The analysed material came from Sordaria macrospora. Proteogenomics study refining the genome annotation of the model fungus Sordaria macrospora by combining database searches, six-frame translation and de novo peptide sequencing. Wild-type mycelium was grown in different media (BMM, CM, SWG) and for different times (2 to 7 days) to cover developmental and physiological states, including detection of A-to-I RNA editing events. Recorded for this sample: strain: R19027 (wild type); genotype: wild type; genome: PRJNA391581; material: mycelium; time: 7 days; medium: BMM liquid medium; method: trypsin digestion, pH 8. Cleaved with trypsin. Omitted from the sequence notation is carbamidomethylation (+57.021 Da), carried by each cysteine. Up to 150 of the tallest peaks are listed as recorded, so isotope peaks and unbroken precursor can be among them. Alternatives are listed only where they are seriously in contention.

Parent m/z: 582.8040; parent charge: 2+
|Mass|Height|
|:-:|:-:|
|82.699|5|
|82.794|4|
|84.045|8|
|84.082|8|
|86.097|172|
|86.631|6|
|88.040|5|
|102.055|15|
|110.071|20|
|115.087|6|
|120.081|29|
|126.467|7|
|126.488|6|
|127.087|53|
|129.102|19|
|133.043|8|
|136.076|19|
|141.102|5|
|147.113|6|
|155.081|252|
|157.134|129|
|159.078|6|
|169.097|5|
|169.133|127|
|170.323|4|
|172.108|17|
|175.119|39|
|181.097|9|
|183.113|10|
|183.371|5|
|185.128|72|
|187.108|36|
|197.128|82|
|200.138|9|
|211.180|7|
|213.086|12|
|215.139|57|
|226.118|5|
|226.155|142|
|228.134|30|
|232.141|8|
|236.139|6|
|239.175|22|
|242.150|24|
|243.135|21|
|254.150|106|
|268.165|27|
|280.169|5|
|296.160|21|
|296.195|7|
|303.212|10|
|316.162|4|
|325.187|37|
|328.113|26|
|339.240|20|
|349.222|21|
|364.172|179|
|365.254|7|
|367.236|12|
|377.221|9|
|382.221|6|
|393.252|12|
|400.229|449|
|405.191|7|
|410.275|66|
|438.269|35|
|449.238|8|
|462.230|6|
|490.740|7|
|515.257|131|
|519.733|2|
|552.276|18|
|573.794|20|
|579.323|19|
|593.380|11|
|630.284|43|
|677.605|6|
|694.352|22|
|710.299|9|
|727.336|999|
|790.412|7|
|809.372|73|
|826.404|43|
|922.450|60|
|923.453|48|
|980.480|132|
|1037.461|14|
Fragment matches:
  175.119 y1 +R
  232.141 y2 +G
  400.229 y4 +PA
  515.257 y5 +D
  630.284 y6 +D
  727.336 y7 +P
  364.172 y7++
  826.404 y8 +V
  462.230 y9++ +P
  980.480 y10 +G
  490.740 y10++
  185.128 b2 +AL
  242.150 b3 +G
  438.269 b5 +PV
  382.221 y4-H2O
  809.372 y8-NH3
  405.191 y8-NH3++
  157.134 a2
  410.275 a5
  573.794 prec-H2O++
  127.087 internal GP-CO
  141.102 internal PA-CO
  155.081 internal GP
  169.097 internal PA
  169.133 internal PV-CO
  197.128 internal PV
  213.086 internal PD
  226.118 internal PAG
  254.150 internal GPV
  268.165 internal LGP
  328.113 internal PDD
  367.236 internal LGPV
  86.097 imm(L/I)
  88.040 imm(D)
Peptide call: ALGPVPDDPAGR
Reliability: 0.99
Other possibilities: none close
PTMs: none
Precursor mass error: -0.0 ppm
Cleavages seen: 9 of 11
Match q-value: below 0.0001
Species: Sordaria macrospora
Observed mass: 1163.593 Da
Residues whose order the peaks leave open: A1-L2, P9-A10